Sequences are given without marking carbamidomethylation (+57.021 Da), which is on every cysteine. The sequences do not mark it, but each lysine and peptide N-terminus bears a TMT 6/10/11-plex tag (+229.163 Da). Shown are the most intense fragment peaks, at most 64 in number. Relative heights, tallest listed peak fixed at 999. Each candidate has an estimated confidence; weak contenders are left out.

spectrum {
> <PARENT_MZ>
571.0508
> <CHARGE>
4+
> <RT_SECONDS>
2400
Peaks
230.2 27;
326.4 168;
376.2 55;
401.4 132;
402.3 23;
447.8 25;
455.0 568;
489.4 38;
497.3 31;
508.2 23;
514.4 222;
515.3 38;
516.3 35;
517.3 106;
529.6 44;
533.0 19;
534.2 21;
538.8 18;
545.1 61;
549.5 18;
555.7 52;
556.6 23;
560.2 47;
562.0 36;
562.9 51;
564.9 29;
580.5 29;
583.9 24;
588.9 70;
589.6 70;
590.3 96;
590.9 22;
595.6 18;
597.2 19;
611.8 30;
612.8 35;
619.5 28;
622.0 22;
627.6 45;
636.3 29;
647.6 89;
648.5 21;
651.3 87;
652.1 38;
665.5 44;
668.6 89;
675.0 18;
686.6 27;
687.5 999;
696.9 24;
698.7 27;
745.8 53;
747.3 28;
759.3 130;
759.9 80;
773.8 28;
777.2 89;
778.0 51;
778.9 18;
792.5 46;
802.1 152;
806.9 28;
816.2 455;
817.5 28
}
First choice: TGEMSGPVFTDSGIHIILR with a sodium ion in place of a proton (+21.982 Da); the site is not settled
Probability: 90%
Protein: Peptidyl-prolyl cis-trans isomerase NIMA-interacting 1 (PIN1, Q13526); Protein's organism: Homo sapiens
Labelled peaks: y5²⁺ = 326.4 | y3 = 401.4 | y3 13C = 402.3 | y8²⁺ = 455.0 | y4 = 514.4 | y4 13C = 515.3 | b3 = 517.3 | y11²⁺ = 647.6 | y18³⁺ or y5 = 651.3 | b11²⁺ = 687.5 | y12²⁺ = 696.9 | b13²⁺ = 759.3 | b6 = 792.5 | b14²⁺ = 816.2 | y15²⁺ = 817.5

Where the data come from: organism=Homo sapiens. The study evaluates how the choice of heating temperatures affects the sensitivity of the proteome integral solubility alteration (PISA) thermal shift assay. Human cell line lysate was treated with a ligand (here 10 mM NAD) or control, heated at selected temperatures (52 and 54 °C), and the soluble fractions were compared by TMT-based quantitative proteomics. Sample details: material: cell line lysate. The peptides result from digestion with trypsin. Fragmentation was carried out by CID, with Orbitrap Fusion as the instrument. Fragment tolerance: 0.5 m/z.